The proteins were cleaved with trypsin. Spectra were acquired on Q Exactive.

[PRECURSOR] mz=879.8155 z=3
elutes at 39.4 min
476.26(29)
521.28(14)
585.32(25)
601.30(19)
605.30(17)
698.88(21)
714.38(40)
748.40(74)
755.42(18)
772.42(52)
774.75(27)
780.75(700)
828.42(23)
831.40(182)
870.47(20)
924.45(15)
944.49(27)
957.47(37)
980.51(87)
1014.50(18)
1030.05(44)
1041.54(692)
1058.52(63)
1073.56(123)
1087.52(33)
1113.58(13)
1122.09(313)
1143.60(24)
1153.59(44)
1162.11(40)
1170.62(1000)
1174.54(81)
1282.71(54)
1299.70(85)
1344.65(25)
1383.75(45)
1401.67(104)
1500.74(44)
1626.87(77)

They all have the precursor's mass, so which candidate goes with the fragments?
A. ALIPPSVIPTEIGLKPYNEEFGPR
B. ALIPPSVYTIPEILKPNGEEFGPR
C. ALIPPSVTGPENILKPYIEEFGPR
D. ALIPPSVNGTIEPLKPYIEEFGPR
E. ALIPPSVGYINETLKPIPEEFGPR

E
Matched ions (b and y): 7 for A, 7 for B, 7 for C, 7 for D and 16 for E.

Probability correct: 99%
Ions assigned: y4 = 476.26 | y9++ = 521.28 | y10++ = 585.32 | internal-PPSVGY = 601.30 | y5 = 605.30 | y13-NH3++ = 748.40 | y21+++ = 780.75 | y7 = 831.40 | y15++ = 870.47 | y8 = 944.49 | y17++ = 980.51 | y18++ = 1030.05 | y9 = 1041.54 | y19++ = 1073.56 | y20-NH3++ = 1113.58 | y20++ = 1122.09 | y21-NH3++ = 1162.11 | y21++ = 1170.62 | y11 = 1282.71 | y12 = 1383.75 | y14 = 1626.87